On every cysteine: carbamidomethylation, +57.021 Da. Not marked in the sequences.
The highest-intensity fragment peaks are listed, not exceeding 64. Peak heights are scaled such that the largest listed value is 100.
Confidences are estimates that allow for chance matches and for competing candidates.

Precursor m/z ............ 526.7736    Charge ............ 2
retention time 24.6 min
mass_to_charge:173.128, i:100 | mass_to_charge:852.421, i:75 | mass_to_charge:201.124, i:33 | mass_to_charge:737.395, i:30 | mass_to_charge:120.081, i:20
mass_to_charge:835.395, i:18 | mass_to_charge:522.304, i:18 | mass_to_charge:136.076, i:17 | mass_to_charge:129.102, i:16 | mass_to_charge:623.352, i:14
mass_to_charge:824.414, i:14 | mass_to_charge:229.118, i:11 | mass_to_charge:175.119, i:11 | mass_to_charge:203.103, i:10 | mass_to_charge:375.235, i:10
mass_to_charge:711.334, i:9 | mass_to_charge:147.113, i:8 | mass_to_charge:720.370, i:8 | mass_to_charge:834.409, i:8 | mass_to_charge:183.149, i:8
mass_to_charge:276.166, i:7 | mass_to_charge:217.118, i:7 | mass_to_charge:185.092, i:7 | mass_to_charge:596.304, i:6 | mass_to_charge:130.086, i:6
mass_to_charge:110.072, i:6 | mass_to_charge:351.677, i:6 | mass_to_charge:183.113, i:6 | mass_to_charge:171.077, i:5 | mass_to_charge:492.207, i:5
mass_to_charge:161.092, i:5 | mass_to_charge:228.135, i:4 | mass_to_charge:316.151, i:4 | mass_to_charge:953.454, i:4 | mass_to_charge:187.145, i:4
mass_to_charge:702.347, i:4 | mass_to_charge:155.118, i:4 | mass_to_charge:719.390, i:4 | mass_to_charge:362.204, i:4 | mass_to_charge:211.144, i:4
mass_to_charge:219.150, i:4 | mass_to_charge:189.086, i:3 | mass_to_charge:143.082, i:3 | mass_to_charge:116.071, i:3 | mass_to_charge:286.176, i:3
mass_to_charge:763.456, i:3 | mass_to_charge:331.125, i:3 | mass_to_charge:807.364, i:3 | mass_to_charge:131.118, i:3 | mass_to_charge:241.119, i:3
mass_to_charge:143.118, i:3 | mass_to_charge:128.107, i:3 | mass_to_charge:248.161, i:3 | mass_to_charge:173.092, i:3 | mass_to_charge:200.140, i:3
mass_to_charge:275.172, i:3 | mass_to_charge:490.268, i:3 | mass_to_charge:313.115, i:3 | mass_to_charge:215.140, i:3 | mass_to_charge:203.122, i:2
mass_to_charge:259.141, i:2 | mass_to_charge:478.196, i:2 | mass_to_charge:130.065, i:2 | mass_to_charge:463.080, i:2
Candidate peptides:
- SLDNTFVTR: confident
Elemental formula: C45H73N13O16
Calculated mass: 1051.5298 Da
Precursor error: +2.7 ppm
Matched intensity: 64%
Cleavages seen: 7 of 8
Protein match: Small ribosomal subunit protein eS4B (RPS4B, P0CX36)
Residues: 213-221
Protein's organism: Saccharomyces cerevisiae
Specificity: one end was not made by the enzyme
Residues the ladder does not order: S1-L2
Explained peaks: immonium F at 120.081, a(2)+ at 173.128, y(1)+ at 175.119, b(2)-H2O+ at 183.113, b(2)+ at 201.124, internal-LD at 229.118, y(2)-NH3+ at 259.141, y(2)+ at 276.166, internal-DNT-H2O at 313.115, b(3)+ at 316.151, internal-DNT at 331.125, y(3)+ at 375.235, internal-DNTF at 478.196, y(4)+ at 522.304, y(5)+ at 623.352, y(6)-H2O+ at 719.390, y(6)-NH3+ at 720.370, y(6)+ at 737.395, y(7)-H2O+ at 834.409, y(7)-NH3+ at 835.395, y(7)+ at 852.421

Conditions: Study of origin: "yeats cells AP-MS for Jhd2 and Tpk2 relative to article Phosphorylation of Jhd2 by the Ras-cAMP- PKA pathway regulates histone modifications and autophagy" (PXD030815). Organism of origin: Saccharomyces cerevisiae. Protease: trypsin. Spectra from Q Exactive HF, fragmentation method HCD.